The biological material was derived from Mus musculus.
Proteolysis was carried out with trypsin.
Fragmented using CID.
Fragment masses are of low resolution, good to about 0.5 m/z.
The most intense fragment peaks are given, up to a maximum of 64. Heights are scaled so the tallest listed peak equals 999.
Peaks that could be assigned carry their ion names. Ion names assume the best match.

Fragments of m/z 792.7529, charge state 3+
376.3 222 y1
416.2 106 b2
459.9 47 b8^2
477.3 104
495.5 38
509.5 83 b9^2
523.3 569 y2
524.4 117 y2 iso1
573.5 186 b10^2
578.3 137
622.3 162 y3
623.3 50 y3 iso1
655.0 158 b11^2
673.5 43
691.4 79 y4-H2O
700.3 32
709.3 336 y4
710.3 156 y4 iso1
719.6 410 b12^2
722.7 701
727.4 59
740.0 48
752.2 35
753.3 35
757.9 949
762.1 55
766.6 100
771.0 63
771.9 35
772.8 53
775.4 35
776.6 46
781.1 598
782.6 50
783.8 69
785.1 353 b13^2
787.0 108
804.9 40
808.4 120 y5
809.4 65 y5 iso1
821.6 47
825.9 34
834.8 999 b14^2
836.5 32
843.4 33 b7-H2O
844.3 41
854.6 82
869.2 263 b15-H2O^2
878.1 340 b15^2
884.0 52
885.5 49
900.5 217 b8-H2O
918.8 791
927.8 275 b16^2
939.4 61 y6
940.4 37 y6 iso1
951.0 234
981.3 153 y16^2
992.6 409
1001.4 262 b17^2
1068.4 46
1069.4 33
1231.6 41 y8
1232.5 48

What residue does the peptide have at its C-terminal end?
Residue: lysine (K).

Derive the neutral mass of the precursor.
(m/z − 1.00728) × 3 = 2375.237 Da.

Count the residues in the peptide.
18 residues long.

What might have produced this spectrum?
1. [TMT6plex]-ADGPPHGGVQYEMVSVFK[TMT6plex] (0.99)

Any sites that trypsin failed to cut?
It has none.

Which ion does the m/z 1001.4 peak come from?
m/z 1001.4 = b17^2; the first 17 residues (ADGPPHGGVQYEMVSVF), charge 2+.

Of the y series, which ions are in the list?
y1, y2, y3, y4, y5, y6, y8 and y16.

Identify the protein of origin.
Plexin-A2 (Plxna2, P70207), residues 460 to 477.